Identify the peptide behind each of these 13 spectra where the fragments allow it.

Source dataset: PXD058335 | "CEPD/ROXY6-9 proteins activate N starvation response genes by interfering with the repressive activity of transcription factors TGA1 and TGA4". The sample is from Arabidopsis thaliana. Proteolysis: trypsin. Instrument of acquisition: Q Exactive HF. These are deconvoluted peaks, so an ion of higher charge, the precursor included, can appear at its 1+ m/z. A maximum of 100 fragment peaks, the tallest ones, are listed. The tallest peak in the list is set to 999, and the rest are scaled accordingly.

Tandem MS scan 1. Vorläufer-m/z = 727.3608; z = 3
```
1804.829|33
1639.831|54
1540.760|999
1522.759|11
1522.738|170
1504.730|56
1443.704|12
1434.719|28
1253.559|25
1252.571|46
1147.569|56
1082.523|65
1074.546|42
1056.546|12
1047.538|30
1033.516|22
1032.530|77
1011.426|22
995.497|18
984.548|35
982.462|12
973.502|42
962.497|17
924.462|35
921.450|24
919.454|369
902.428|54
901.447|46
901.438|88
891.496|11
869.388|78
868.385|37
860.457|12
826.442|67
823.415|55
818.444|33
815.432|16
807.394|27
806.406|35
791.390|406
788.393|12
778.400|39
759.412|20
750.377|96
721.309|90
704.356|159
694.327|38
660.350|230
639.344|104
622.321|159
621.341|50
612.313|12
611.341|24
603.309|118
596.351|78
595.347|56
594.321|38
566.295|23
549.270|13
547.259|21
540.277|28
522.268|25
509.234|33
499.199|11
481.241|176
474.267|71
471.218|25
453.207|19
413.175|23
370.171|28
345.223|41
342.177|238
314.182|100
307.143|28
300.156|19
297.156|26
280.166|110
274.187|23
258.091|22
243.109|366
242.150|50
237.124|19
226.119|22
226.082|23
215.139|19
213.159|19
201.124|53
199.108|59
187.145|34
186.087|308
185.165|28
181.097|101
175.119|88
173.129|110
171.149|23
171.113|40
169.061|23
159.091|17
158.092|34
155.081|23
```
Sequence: no confident match

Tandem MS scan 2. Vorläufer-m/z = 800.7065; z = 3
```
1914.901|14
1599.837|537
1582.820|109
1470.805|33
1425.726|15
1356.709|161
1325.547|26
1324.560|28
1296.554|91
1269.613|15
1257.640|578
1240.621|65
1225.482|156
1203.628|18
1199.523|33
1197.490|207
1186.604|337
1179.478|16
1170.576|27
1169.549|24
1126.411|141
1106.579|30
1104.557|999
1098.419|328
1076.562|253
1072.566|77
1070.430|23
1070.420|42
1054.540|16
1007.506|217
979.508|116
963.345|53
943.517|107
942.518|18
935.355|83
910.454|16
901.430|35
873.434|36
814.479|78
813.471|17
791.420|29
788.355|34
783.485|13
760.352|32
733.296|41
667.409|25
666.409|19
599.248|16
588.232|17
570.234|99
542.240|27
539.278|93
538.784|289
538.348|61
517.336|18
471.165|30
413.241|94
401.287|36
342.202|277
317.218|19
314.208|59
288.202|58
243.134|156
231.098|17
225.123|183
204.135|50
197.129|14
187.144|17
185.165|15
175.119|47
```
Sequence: MDSHVYSDYVVPPS[+27.9949]YDSLLGK
Match probability: 0.80
Could also be: n/a
Peaks accounted for:
204.135 → y2
314.208 → int. SLL
317.218 → y3
471.165 → b4
517.336 → y5
542.240 → a5
570.234 → b5
588.232 → int. PPS[+27.9949]YD
599.248 → b10²⁺
733.296 → b6
910.454 → y8
935.355 → b8
1007.506 → y9
1070.420 → a9
1098.419 → b9
1104.557 → y10
1179.478 → b10-H2O
1186.604 → y11-NH3
1197.490 → b10
1203.628 → y11
1296.554 → b11

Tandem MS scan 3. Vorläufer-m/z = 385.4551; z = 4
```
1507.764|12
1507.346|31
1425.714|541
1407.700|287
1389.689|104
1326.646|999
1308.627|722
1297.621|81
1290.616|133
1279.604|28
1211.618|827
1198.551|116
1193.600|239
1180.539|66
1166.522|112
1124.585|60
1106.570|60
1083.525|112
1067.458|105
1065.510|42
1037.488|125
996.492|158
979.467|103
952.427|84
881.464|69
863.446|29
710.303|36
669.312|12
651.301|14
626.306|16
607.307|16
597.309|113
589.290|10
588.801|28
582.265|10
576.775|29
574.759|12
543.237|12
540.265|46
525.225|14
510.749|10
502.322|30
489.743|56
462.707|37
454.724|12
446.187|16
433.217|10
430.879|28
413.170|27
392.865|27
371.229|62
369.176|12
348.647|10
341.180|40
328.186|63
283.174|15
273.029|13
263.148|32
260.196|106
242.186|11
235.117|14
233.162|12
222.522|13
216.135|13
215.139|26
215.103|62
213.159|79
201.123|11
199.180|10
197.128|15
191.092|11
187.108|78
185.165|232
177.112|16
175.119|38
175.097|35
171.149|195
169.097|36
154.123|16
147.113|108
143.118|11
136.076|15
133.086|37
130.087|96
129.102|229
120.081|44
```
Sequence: LVDSKDIVELELK plus a calcium ion in place of two protons (+37.947 Da), site not determined
Match probability: 0.90
Could also be: n/a
Peaks accounted for:
129.102 → y1-H2O
130.087 → y1-NH3
147.113 → y1
185.165 → a2
187.108 → int. VD-CO
213.159 → b2
215.103 → int. VD
216.135 → int. SK
242.186 → y2-H2O
260.196 → y2
328.186 → b3
371.229 → y3-H2O
446.187 → int. DSKD
489.743 → y8-H2O²⁺
502.322 → y4
597.309 → y10-H2O²⁺
651.301 → y5-H2O
669.312 → y5
863.446 → y7-H2O
881.464 → y7
979.467 → y8-NH3
996.492 → y8
1037.488 → b9
1106.570 → y9-H2O
1124.585 → y9
1193.600 → y10-H2O
1211.618 → y10
1279.604 → b11
1308.627 → y11-H2O
1326.646 → y11
1407.700 → y12-H2O
1425.714 → y12

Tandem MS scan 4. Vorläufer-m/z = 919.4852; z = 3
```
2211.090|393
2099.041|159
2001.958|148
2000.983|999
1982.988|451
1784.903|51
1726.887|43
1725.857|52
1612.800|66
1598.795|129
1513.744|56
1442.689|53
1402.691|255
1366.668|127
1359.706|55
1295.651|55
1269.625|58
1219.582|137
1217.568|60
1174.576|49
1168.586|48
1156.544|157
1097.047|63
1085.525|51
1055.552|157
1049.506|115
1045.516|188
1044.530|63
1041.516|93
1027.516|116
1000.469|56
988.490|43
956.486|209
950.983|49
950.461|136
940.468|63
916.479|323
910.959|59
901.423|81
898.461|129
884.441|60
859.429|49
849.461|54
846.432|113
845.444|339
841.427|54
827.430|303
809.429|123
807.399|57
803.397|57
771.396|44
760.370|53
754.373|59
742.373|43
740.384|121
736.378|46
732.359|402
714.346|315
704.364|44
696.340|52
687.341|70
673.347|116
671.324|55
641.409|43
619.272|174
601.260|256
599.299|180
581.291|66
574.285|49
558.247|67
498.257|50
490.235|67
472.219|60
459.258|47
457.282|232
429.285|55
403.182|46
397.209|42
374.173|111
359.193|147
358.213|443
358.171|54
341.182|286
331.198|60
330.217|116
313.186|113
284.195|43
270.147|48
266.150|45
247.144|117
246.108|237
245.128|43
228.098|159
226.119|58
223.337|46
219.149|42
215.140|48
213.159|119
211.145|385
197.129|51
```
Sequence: SGTIMELLAED[+57.0215]GKPVSVDTPLFVIAP
Match probability: 0.35
Could also be: SGTIMELLAEDGK[+57.0215]PVSVDTPLFVIAP, probability 0.35
Peaks accounted for, taking the likeliest candidate:
197.129 → int. PV
211.145 → int. PL
213.159 → int. VI
215.140 → int. TI
219.149 → int. FV-CO
228.098 → b3-H2O
246.108 → b3
247.144 → int. FV
284.195 → int. VIA
331.198 → a4
341.182 → b4-H2O
358.171 → int. D[+57.0215]GK
358.213 → int. PLF
359.193 → b4
374.173 → int. IME
403.182 → int. SVDT
457.282 → int. PLFV
459.258 → int. TPLF
472.219 → b5-H2O
490.235 → b5
498.257 → int. PVSVD
599.299 → int. PVSVDT
601.260 → b6-H2O
619.272 → b6
704.364 → a7
714.346 → b7-H2O
732.359 → b7
827.430 → b8-H2O
845.444 → b8
884.441 → b17-NH3²⁺
898.461 → b9-H2O
916.479 → b9
950.461 → b18²⁺
1027.516 → b10-H2O
1045.516 → b10
1049.506 → b20²⁺
1097.047 → b21-H2O²⁺
1217.568 → b11
1402.691 → b13
1598.795 → b15
1784.903 → b17
1982.988 → b19-H2O
2000.983 → b19
2211.090 → b21

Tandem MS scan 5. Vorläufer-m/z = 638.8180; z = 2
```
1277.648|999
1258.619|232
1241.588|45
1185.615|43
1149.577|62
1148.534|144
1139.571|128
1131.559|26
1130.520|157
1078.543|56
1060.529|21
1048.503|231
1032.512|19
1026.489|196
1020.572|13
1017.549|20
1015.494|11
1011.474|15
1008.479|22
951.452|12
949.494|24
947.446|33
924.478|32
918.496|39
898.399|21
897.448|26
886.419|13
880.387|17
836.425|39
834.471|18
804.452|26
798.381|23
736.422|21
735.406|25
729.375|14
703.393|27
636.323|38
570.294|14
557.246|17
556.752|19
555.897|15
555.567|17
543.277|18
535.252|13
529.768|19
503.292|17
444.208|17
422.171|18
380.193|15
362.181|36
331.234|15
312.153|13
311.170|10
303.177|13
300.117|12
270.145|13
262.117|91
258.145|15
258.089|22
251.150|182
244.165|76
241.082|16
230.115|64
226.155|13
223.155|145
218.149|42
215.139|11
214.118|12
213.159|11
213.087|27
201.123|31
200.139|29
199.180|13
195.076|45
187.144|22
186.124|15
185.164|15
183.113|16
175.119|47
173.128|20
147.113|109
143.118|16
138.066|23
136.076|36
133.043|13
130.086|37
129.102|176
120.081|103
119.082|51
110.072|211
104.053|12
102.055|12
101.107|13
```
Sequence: unknown

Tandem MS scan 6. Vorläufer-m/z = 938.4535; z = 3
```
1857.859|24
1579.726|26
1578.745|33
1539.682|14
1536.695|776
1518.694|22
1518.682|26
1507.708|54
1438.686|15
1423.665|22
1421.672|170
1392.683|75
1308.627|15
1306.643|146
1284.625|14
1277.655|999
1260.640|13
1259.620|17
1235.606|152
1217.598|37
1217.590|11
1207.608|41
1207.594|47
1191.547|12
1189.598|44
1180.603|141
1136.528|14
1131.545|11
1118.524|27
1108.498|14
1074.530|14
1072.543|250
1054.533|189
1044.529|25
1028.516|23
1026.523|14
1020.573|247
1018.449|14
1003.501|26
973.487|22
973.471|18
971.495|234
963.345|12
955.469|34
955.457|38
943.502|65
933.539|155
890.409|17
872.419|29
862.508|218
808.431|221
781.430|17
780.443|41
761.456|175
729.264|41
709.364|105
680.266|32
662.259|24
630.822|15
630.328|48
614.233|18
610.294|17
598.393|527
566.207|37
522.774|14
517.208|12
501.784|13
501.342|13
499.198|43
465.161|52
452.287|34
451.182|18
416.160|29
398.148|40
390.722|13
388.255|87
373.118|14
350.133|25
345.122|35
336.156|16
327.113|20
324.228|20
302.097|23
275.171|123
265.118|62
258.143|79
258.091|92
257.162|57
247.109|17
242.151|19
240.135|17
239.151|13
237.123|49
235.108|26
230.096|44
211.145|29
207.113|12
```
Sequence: VVD[-18.0106]REQVYTYADDPC[+57.0215]SATYPLIQK
Match probability: 0.75
Could also be: VVDRE[-18.0106]QVYTYADDPC[+57.0215]SATYPLIQK, probability 0.05
Peaks accounted for, taking the likeliest candidate:
207.113 → int. YA-CO
211.145 → int. PL
230.096 → int. PC[+57.0215]-CO
235.108 → int. YA
237.123 → int. YT-CO
242.151 → int. IQ
247.109 → int. YT-H2O
257.162 → y2-H2O
258.091 → int. PC[+57.0215]
258.143 → y2-NH3
265.118 → int. YT
275.171 → y2
302.097 → int. ADD
324.228 → int. PLI
327.113 → int. PC[+57.0215]S-H2O
336.156 → int. TYA
345.122 → int. PC[+57.0215]S
350.133 → int. YAD
373.118 → int. DPC[+57.0215]
388.255 → y3
416.160 → int. PC[+57.0215]SA
451.182 → int. TYAD
452.287 → int. PLIQ
465.161 → int. YADD
501.342 → y4
501.784 → y9-H2O²⁺
517.208 → int. PC[+57.0215]SAT
598.393 → y5
630.328 → y11-H2O²⁺
630.822 → y11-NH3²⁺
709.364 → b6
761.456 → y6
808.431 → b7
862.508 → y7
933.539 → y8
943.502 → a8
971.495 → b8
1020.573 → y9
1054.533 → b9-H2O
1072.543 → b9
1180.603 → y10
1207.608 → a10
1217.598 → b10-H2O
1235.606 → b10
1260.640 → y11-NH3
1277.655 → y11
1306.643 → b11
1392.683 → y12
1421.672 → b12
1507.708 → y13
1518.682 → b13-H2O
1536.695 → b13
1578.745 → y14

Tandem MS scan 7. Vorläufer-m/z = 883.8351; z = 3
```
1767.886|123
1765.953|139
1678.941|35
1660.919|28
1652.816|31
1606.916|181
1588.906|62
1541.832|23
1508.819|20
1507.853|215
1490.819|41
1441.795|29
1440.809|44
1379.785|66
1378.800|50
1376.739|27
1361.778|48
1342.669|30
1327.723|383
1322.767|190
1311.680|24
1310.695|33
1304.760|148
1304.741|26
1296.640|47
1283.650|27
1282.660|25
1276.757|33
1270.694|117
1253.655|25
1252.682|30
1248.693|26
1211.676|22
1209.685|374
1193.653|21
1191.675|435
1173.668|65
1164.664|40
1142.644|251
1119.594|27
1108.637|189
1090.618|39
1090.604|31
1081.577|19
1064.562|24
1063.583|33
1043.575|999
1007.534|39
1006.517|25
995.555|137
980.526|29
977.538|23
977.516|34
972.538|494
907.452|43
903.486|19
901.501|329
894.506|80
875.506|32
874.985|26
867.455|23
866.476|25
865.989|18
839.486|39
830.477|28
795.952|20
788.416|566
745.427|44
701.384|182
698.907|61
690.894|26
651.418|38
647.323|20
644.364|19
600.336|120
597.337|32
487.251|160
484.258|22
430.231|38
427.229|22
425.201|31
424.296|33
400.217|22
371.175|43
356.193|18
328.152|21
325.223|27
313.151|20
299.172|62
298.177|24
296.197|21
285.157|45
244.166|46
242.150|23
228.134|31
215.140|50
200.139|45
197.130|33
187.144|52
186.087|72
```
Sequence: KPVVNLGGETLTIGQVAAISTIGN[-17.0265]SVK
Match probability: 0.65
Could also be: n/a
Peaks accounted for:
186.087 → int. GQ
187.144 → int. TL-CO
197.130 → int. PV
200.139 → int. NL-CO
215.140 → int. TL
228.134 → int. NL
242.150 → int. VAA
285.157 → int. NLG
296.197 → int. PVV
299.172 → int. IGQ
325.223 → b3
356.193 → int. GQVA
400.217 → int. TIGQ
424.296 → b4
430.231 → y4
487.251 → y5
600.336 → y6
651.418 → b6
701.384 → y7
745.427 → b15-H2O²⁺
788.416 → y8
830.477 → b17-H2O²⁺
839.486 → b17²⁺
865.989 → b18-H2O²⁺
894.506 → b9
901.501 → y9
972.538 → y10
977.538 → b10-H2O
995.555 → b10
1043.575 → y11
1090.618 → b11-H2O
1108.637 → b11
1142.644 → y12
1191.675 → b12-H2O
1193.653 → b25-H2O²⁺
1209.685 → b12
1252.682 → y13-H2O
1270.694 → y13
1304.760 → b13-H2O
1310.695 → y14-NH3
1322.767 → b13
1327.723 → y14
1361.778 → b14-H2O
1379.785 → b14
1440.809 → y15
1490.819 → b15-NH3
1507.853 → b15
1588.906 → b16-H2O
1606.916 → b16
1660.919 → b17-NH3

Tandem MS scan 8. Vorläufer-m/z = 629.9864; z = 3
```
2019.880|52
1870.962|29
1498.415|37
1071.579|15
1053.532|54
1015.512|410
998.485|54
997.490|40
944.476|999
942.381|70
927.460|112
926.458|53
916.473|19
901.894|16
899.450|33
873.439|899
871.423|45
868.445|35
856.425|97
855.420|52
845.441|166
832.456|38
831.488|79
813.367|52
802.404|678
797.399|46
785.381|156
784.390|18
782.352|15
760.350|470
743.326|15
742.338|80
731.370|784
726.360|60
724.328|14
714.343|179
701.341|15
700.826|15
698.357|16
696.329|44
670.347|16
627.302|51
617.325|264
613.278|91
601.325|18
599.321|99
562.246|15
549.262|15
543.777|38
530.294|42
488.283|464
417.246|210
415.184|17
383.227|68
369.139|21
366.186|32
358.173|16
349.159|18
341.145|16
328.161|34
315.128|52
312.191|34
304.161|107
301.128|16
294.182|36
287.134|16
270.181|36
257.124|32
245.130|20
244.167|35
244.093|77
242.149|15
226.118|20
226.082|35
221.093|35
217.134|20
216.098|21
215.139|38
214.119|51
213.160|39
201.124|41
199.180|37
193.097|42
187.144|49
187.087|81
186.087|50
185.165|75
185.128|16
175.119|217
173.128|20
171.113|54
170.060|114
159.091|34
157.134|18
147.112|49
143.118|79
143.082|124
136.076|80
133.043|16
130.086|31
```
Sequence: FPTLAS[+27.9949]DIAAAANEALER
Match probability: 0.85
Could also be: n/a
Molecular formula: C82H130N22O29
Calculated monoisotopic mass: 1886.9374 Da
Source protein: Phragmoplastin DRP1C (DRP1C, Q8LF21)
Residues: 451-468
Organism: Arabidopsis thaliana
Stretches of unproven order: F1-P2, T3-A5, S6-D7
Peaks accounted for:
143.082 → int. AA
157.134 → int. LA-CO
175.119 → y1
185.128 → int. LA
186.087 → int. AN
187.144 → int. TL-CO
214.119 → int. AAA
215.139 → int. TL
216.098 → int. NE-CO
217.134 → a2
226.082 → int. NE-H2O
244.093 → int. NE
245.130 → b2
257.124 → int. AAN
287.134 → y2-NH3
294.182 → int. PTL-H2O
304.161 → y2
312.191 → int. PTL
315.128 → int. ANE
328.161 → b3-H2O
366.186 → y6²⁺
383.227 → int. PTLA
415.184 → int. LAS[+27.9949]D
417.246 → y3
488.283 → y4
530.294 → b5
599.321 → y5-H2O
617.325 → y5
714.343 → y6-NH3
731.370 → y6
742.338 → b7-H2O
760.350 → b7
784.390 → y7-H2O
785.381 → y7-NH3
802.404 → y7
845.441 → a8
855.420 → b8-H2O
856.425 → y8-NH3
873.439 → b8
916.473 → a9
926.458 → b9-H2O
927.460 → y9-NH3
944.476 → b9
997.490 → b10-H2O
998.485 → y10-NH3
1015.512 → b10

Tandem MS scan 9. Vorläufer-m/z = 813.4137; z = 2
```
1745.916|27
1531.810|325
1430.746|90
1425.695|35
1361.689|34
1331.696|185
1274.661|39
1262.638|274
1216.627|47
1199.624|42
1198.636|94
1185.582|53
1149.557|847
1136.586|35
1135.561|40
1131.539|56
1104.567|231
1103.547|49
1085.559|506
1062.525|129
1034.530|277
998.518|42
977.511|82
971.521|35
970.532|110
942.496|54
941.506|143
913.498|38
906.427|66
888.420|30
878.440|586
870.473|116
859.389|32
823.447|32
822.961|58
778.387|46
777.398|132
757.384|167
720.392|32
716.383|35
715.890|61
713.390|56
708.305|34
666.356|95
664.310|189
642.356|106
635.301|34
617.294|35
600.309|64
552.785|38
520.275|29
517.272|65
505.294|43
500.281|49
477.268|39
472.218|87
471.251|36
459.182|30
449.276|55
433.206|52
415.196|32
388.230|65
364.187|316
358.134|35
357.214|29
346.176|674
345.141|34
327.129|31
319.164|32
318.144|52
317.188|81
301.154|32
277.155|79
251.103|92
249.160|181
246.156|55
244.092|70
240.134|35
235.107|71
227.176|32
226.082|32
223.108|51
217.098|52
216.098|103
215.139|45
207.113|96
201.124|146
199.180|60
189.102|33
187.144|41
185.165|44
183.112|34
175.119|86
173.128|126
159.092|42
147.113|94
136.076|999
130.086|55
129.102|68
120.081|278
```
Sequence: LSYLS[+27.9949]GVTIM[+15.9949]EAAAR
Match probability: 0.85
Could also be: n/a
Molecular formula: C70H116N18O24S
Calculated monoisotopic mass: 1624.8131 Da
Stretches of unproven order: L1-S2
Peaks accounted for:
136.076 → immonium Y
173.128 → a2
175.119 → y1
183.112 → b2-H2O
187.144 → int. TI-CO
201.124 → b2
215.139 → int. TI
223.108 → int. SY-CO
246.156 → y2
249.160 → int. YL-CO
251.103 → int. SY
277.155 → int. YL
346.176 → b3-H2O
364.187 → b3
388.230 → y4
449.276 → a4
477.268 → b4
517.272 → y5
600.309 → y6-CH4SO
664.310 → y6
713.390 → y7-CH4SO
777.398 → y7
878.440 → y8
970.532 → y10-CH4SO
977.511 → y9
1034.530 → y10
1085.559 → y11-CH4SO
1131.539 → y11-H2O
1149.557 → y11
1198.636 → y12-CH4SO
1262.638 → y12
1425.695 → y13

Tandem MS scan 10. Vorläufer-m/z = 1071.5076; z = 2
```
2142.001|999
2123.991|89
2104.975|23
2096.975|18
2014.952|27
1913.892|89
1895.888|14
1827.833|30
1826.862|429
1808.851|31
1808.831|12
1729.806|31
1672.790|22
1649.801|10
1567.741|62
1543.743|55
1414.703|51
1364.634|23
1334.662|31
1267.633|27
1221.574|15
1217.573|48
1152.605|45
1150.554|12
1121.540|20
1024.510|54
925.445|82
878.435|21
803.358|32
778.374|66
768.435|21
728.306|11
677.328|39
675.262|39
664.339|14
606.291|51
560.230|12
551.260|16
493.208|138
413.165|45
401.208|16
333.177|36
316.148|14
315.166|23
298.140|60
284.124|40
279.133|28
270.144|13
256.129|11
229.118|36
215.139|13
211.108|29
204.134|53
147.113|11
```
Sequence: [+27.9949]-VTSPGEEFDKVFTAIC[+57.0215]EGK
Match probability: 0.85
Could also be: n/a
Molecular formula: C94H144N22O33S
Calculated monoisotopic mass: 2140.9987 Da
Stretches of unproven order: none
Peaks accounted for:
147.113 → y1
204.134 → y2
211.108 → b2-H2O
229.118 → b2
284.124 → int. PGE
298.140 → b3-H2O
315.166 → y3-H2O
316.148 → b3
333.177 → y3
413.165 → int. PGEE
493.208 → y4
606.291 → y5
675.262 → int. PGEEFD
677.328 → y6
728.306 → b7
778.374 → y7
925.445 → y8
1024.510 → y9
1152.605 → y10
1217.573 → b11
1267.633 → y11
1364.634 → b12
1414.703 → y12
1543.743 → y13
1649.801 → b15
1672.790 → y14
1729.806 → y15
1808.851 → y16-H2O
1826.862 → y16
1895.888 → y17-H2O
1913.892 → y17
2014.952 → y18
2142.001 → parent

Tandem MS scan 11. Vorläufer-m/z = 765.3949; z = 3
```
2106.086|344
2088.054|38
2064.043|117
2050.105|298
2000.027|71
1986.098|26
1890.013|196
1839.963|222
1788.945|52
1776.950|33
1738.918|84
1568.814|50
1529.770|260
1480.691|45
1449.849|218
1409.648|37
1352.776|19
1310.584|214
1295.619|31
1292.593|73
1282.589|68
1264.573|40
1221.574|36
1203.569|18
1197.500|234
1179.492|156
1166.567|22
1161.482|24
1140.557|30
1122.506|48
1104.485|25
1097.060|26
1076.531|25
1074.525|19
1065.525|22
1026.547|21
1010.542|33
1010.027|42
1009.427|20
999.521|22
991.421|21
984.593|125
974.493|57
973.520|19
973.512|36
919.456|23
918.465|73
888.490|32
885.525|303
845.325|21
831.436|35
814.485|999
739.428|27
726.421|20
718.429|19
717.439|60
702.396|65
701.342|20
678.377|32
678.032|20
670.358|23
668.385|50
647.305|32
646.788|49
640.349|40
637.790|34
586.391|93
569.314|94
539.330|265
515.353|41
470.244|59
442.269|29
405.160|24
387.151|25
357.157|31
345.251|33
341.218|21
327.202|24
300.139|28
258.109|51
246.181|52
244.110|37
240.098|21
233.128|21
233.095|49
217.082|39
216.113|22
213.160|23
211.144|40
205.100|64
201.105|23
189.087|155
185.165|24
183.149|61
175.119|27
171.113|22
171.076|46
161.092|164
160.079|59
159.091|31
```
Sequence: TSSETS[+27.9949]SHPPGTIVAPMAGLVVK
Match probability: 0.40
Could also be: TSSETSS[+27.9949]HPPGTIVAPMAGLVVK, probability 0.35; TSSET[+27.9949]SSHPPGTIVAPMAGLVVK, probability 0.15
Peaks accounted for, taking the likeliest candidate:
161.092 → a2
171.076 → b2-H2O
171.113 → int. VA
185.165 → int. IV-CO
189.087 → b2
213.160 → int. IV
217.082 → int. SE
246.181 → y2
258.109 → b3-H2O
300.139 → int. APM
341.218 → int. AGLV
345.251 → y3
357.157 → int. PMAG
387.151 → b4-H2O
405.160 → b4
470.244 → int. PMAGL
515.353 → y5
569.314 → int. PMAGLV
586.391 → y6
646.788 → b13-H2O²⁺
668.385 → y14-NH3²⁺
717.439 → y7
814.485 → y8
845.325 → b8
885.525 → y9
984.593 → y10
1010.027 → y20²⁺
1065.525 → b22-H2O²⁺
1074.525 → b22²⁺
1097.060 → y22²⁺
1179.492 → b12-H2O
1197.500 → b12
1282.589 → a13
1310.584 → b13
1409.648 → b14
1449.849 → y15
1480.691 → b15
1788.945 → y18
1890.013 → y19
2088.054 → y21-H2O
2106.086 → y21

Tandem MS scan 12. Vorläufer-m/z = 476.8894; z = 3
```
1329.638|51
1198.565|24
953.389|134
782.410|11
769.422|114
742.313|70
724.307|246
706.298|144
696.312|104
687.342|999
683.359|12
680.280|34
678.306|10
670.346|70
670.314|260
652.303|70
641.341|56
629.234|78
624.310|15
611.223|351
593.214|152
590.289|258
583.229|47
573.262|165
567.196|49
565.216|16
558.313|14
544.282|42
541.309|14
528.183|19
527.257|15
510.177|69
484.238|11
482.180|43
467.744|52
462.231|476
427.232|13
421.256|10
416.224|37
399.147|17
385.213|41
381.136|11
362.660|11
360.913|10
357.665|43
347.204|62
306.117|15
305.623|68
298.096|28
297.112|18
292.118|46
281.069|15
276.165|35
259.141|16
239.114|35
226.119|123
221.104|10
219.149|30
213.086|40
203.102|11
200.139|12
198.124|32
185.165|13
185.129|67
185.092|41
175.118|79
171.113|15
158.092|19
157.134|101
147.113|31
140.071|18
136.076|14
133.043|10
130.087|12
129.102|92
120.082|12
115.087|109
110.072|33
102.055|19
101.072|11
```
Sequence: ETC[+57.0215]HTLPQS[+27.9949]ATR
Match probability: 0.90
Could also be: n/a
Molecular formula: C57H93N19O22S
Calculated monoisotopic mass: 1427.6463 Da
Stretches of unproven order: E1-T2, C3-H4
Peaks accounted for:
101.072 → immonium Q
102.055 → a1
110.072 → immonium H
133.043 → immonium C(cam)
158.092 → y1-NH3
175.118 → y1
198.124 → int. PQ-CO
203.102 → a2
213.086 → b2-H2O
221.104 → int. HT-H2O
226.119 → int. PQ
239.114 → int. HT
259.141 → y2-NH3
276.165 → y2
298.096 → int. C[+57.0215]H
306.117 → b5-H2O²⁺
347.204 → y3
362.660 → b6-H2O²⁺
381.136 → int. TC[+57.0215]H-H2O
399.147 → int. TC[+57.0215]H
462.231 → y4
510.177 → b4-H2O
528.183 → b4
573.262 → y5-NH3
590.289 → y5
611.223 → b5-H2O
629.234 → b5
670.314 → y6-NH3
687.342 → y6
724.307 → b6-H2O
742.313 → b6
782.410 → y7-H2O
1198.565 → y10

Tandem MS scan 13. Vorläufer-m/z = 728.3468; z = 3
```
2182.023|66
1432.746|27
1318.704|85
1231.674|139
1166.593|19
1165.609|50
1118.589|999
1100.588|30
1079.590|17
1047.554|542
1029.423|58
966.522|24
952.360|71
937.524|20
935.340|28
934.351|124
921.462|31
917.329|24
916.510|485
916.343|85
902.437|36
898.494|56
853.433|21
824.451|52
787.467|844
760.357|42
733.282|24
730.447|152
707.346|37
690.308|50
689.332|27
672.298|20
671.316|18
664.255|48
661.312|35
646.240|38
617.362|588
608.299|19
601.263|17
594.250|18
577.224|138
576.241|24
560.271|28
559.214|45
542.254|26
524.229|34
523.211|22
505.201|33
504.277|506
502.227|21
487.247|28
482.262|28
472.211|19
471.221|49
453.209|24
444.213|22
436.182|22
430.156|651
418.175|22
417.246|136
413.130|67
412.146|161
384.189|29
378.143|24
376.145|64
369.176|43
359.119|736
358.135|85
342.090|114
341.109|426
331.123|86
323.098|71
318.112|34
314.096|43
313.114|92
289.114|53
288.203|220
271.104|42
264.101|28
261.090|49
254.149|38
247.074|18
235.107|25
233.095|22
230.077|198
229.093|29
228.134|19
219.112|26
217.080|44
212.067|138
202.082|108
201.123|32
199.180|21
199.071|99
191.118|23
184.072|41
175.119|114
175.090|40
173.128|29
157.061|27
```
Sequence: [+27.9949]-NSEAFSSNSIAMEGILSELR
Match probability: 0.75
Could also be: NS[+27.9949]EAFSSNSIAMEGILSELR, probability 0.15
Peaks accounted for, taking the likeliest candidate:
173.128 → int. SI-CO
175.119 → y1
191.118 → int. AF-CO
199.071 → int. SE-H2O
201.123 → int. SI
202.082 → a2
212.067 → b2-H2O
217.080 → int. SE
219.112 → int. AF
230.077 → b2
233.095 → int. ME-CO
235.107 → int. FS
261.090 → int. ME
271.104 → int. SSN-H2O
288.203 → y2
289.114 → int. SSN
318.112 → int. MEG
331.123 → a3
341.109 → b3-H2O
342.090 → b3-NH3
359.119 → b3
376.145 → int. SSNS
412.146 → b4-H2O
413.130 → b4-NH3
417.246 → y3
430.156 → b4
436.182 → int. FSSN
487.247 → y4-NH3
504.277 → y4
559.214 → b5-H2O
577.224 → b5
617.362 → y5
646.240 → b6-H2O
664.255 → b6
730.447 → y6
733.282 → b7-H2O
787.467 → y7
898.494 → y8-H2O
916.510 → y8
934.351 → b9-H2O
935.340 → b9-NH3
952.360 → b9
1047.554 → y9
1118.589 → y10
1231.674 → y11
1318.704 → y12
1432.746 → y13